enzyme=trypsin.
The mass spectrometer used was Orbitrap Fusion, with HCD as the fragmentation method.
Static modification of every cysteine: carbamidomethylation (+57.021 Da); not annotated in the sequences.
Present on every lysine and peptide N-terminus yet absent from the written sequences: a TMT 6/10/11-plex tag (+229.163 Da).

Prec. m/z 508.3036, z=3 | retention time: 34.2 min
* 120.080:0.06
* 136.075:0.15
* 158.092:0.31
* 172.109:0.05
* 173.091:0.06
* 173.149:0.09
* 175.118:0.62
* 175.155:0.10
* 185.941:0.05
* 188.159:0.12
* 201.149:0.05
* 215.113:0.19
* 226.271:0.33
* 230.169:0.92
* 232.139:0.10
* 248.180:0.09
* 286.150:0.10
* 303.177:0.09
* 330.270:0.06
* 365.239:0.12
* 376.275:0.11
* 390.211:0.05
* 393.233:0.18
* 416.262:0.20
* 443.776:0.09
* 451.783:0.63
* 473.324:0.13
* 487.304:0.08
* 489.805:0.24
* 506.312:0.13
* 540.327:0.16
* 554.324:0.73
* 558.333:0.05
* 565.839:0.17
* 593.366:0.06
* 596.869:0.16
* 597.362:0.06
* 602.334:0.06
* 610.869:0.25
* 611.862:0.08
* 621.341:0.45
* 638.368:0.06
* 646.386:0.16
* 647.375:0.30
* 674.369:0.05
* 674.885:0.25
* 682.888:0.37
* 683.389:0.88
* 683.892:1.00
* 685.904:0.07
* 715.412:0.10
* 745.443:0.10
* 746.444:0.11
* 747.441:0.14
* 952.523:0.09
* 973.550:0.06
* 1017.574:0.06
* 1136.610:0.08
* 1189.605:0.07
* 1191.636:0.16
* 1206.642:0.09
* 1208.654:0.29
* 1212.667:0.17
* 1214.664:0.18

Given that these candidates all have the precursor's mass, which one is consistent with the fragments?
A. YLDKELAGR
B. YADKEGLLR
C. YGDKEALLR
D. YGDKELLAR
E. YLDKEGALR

A, which is YLDKELAGR.

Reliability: 99%
Matched peaks:
whole tag 230.169
b5^2 554.324
y6^2 451.783
y1 175.118
b3 621.341
y1-NH3 158.092
b6^2 610.869
b4^2 489.805
y4 416.262
y2-NH3 215.113
b1 393.233
y8^2 565.839
b7^2 646.386
imm(Y) 136.075
b2 506.312
a1 365.239
y3-NH3 286.150
y2 232.139
internal-LDKE 715.412
y3 303.177
internal-KE 487.304
y7 1017.574
internal-DKE 602.334